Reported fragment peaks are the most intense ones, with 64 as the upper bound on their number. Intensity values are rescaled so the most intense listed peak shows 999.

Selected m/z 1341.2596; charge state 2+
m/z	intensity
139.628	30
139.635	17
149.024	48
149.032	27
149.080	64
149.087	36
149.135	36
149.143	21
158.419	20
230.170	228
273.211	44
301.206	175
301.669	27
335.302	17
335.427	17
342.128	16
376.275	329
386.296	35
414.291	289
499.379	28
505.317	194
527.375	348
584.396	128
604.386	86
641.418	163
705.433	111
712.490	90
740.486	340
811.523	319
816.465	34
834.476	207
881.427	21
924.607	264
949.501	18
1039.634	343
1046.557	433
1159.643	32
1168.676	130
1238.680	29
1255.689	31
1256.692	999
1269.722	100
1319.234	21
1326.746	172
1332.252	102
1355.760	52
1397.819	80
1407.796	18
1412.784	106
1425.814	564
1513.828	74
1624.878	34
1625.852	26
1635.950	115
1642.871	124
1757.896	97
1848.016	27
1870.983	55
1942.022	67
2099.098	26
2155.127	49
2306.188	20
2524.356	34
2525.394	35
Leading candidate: [TMT6plex]-ALLGGVAIDETGVPLPDETVEK[TMT6plex] [very strong, 99%]
PTMs: a TMT 6/10/11-plex tag on the N-terminus and a TMT 6/10/11-plex tag on K22
Calculated monoisotopic mass: 2680.4941 Da
Intensity explained: 93%
Backbone bonds with an ion: 21 of 21
Protein match: 3-isopropylmalate dehydrogenase (leuB, A0A6P1ZGP7)
Protein positions: 41-62
Protein's organism: Oceanidesulfovibrio marinus
Precursor neutral mass: 2680.505 Da
Order taken from the database: none
Assigned peaks: tag ion = 230.170 | a1 = 273.211 | b1 = 301.206 | internal-PDE = 342.128 | y1 = 376.275 | a2 = 386.296 | b2 = 414.291 | a3 = 499.379 | y2 = 505.317 | b3 = 527.375 | b4 = 584.396 | y3 = 604.386 | b5 = 641.418 | y4 = 705.433 | a6 = 712.490 | b6 = 740.486 | b7 = 811.523 | y5-H2O = 816.465 | y5 = 834.476 | b8 = 924.607 | y6 = 949.501 | b9 = 1039.634 | y7 = 1046.557 | y8 = 1159.643 | b10 = 1168.676 | y9-H2O = 1238.680 | y9 = 1256.692 | b11 = 1269.722 | b12 = 1326.746 | p-H2O++ = 1332.252 | y10 = 1355.760 | a13 = 1397.819 | b13-H2O = 1407.796 | y11 = 1412.784 | b13 = 1425.814 | y12 = 1513.828 | y13-NH3 = 1625.852 | b15 = 1635.950 | y13 = 1642.871 | y14 = 1757.896 | b17 = 1848.016 | y15 = 1870.983 | y16 = 1942.022 | y19 = 2155.127

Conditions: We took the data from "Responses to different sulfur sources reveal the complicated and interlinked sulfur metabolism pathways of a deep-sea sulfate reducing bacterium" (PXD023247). The sample was prepared from Oceanidesulfovibrio marinus. The sample: run type: fraction series; strain: CS1; material: cells. The protease here was trypsin. Mass spectrometer: Q Exactive Plus. Fragmentation method: HCD.